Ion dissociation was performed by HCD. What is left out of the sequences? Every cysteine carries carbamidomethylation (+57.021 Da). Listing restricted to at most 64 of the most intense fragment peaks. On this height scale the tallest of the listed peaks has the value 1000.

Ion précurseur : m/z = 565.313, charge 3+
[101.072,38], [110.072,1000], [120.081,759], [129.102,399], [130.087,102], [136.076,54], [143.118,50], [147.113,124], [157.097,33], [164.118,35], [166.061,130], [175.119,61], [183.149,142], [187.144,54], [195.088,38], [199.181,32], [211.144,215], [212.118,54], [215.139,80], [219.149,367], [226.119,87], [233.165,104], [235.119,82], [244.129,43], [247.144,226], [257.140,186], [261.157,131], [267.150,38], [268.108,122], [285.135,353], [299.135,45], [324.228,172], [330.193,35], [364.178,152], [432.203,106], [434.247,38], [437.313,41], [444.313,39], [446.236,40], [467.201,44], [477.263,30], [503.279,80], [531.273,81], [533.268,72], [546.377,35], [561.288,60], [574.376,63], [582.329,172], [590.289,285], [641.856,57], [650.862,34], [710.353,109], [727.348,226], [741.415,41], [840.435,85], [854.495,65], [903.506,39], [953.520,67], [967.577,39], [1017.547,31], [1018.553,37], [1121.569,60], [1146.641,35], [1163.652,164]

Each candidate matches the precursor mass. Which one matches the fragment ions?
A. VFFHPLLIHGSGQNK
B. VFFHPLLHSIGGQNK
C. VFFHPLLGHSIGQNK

Selected: A, VFFHPLLIHGSGQNK.

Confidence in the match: secure, 99%
Annotated peaks:
imm. H	110.07
imm. F	120.08
y1-H2O	129.10
a2	219.15
int(FH)	285.14
y6	590.29
b2	247.14
y7	727.35
int(PL)	211.14
int(FH-CO)	257.14
int(PLL)	324.23
y11(2+)	582.33
y11	1163.65
y7(2+)	364.18
int(PL-CO)	183.15
y2	261.16
y1	147.11
int(FFH)	432.20
y1-NH3	130.09
y8	840.44
int(HP)	235.12
b4	531.27
a4	503.28
y5	533.27
y9	953.52
b7	854.50
int(PLLIH)	574.38
y12-H2O(2+)	641.86
y2-NH3	244.13
b6	741.42
int(PLLI)	437.31
y4	446.24
b8	967.58
int(HG)	195.09
imm. Q	101.07
y11-NH3	1146.64
y12(2+)	650.86
y9(2+)	477.26